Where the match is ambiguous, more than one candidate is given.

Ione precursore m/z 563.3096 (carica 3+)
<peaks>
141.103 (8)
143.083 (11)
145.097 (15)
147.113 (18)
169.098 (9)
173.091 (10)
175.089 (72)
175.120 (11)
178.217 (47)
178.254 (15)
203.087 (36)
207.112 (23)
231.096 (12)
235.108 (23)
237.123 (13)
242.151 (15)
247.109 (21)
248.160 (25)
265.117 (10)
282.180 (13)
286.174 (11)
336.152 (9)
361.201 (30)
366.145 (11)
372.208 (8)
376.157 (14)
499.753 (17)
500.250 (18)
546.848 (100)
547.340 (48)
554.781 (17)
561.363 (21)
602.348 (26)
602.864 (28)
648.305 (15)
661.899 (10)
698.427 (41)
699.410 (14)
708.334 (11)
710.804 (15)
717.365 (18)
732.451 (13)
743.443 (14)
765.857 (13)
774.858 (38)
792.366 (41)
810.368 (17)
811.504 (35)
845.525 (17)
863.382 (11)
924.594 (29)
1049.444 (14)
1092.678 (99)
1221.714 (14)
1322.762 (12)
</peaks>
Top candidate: MAYTEPALLHSLLTK 0.99
Molecular formula: C77H126N18O22S
Bond coverage: 10 of 14
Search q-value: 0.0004
Protein: Uncharacterized protein (I4F81_004203, A0ACC3BVX3)
Residues: 236-250
Order taken from the database: M1-A2, P6-A7, S11-L13
Assignments:
- 147.11: y1
- 248.16: y2
- 561.36: y5
- 698.43: y6
- 811.50: y7
- 924.59: y8
- 1092.68: y10
- 546.85: y10^2
- 1221.71: y11
- 1322.76: y12
- 661.90: y12^2
- 203.09: b2
- 366.15: b3
- 602.35: y11-18^2
- 175.09: a2
- 141.10: internal-PA-28
- 169.10: internal-PA
- 207.11: internal-AY-28
- 231.10: internal-TE
- 235.11: internal-AY
- 237.12: internal-YT-28
- 247.11: internal-YT-18
- 265.12: internal-YT
- 282.18: internal-PAL

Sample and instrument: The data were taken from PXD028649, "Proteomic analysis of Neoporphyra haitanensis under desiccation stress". The sample originates from Pyropia haitanensis. Recorded for this sample: material: thalli; treatment: hydrated (control). For digestion, trypsin was used. MS instrument: Orbitrap Fusion Lumos | fragmentation: HCD.